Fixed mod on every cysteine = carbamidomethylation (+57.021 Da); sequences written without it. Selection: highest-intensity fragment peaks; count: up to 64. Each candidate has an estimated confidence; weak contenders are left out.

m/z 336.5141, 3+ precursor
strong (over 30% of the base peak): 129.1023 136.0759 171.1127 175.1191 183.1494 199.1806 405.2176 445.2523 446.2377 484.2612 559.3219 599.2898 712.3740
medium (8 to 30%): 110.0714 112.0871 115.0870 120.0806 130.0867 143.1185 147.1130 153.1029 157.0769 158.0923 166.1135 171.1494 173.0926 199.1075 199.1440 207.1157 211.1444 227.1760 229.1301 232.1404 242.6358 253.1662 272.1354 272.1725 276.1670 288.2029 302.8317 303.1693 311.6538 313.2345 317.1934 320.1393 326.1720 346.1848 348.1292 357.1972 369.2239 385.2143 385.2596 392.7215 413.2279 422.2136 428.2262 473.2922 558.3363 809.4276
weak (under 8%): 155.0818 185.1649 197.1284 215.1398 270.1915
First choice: TPPIDAHTR
P(correct): 0.99
Modifications: none
Precursor mass error: +0.9 ppm
Intensity explained: 32%
Cleavages seen: 8 of 8
Protein match: Transforming growth factor-beta-induced protein ig-h3 (TGFBI, Q15582)
Residues: 424-432
Peak annotations: 110.0714 immonium H, 112.0871 immonium R-NH3, 158.0923 y1-NH3, 171.1127 a2, 175.1191 y1, 199.1075 b2, 207.1157 y3(2+), 242.6358 y4(2+), 276.1670 y2, 302.8317 y8(3+), 303.1693 y8(3+) 13C, 326.1720 int PID, 405.2176 y7(2+), 413.2279 y3, 484.2612 y4, 599.2898 y5, 712.3740 y6, 809.4276 y7

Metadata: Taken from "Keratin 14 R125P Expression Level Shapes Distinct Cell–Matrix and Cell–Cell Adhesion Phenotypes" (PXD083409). Taxonomy: Homo sapiens. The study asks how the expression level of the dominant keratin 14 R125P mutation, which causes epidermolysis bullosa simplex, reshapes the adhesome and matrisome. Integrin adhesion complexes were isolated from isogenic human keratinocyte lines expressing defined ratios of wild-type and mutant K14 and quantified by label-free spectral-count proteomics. Sample conditions: material: integrin adhesion complexes from keratinocytes; time: 72 h culture; extract: DTBP-crosslinked integrin adhesion complex isolation, in-gel trypsin digestion. Protease used: trypsin. Acquisition instrument: Q Exactive HF.